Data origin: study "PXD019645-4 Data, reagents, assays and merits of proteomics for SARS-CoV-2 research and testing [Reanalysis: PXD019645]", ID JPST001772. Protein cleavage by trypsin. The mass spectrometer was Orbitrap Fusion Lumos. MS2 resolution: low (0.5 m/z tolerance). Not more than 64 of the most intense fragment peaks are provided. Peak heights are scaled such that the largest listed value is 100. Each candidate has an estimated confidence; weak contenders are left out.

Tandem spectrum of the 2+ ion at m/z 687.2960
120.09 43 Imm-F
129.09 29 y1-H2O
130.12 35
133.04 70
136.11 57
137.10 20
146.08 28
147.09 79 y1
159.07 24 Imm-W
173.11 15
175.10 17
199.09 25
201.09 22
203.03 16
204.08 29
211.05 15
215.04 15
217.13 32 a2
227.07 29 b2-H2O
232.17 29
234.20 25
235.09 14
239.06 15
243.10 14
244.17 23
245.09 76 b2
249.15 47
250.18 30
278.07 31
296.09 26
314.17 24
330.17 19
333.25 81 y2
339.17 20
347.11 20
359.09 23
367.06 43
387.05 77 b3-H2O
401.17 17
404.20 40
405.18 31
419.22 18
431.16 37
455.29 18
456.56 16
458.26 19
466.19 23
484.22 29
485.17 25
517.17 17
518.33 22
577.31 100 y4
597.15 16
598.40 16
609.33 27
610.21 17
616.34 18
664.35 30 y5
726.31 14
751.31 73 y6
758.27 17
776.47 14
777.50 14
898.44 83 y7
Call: EDC(cam)AFSSPFWK
Confidence: almost certain
Mods: carbamidomethylation on C3 | Chemical formula: C63H84N14O19S | Error: +1.2 ppm | Backbone bonds with an ion: 7 of 10 | Measured neutral mass: 1372.577 Da | Residues the ladder does not order: E1-D2, C3-A4, P8-F9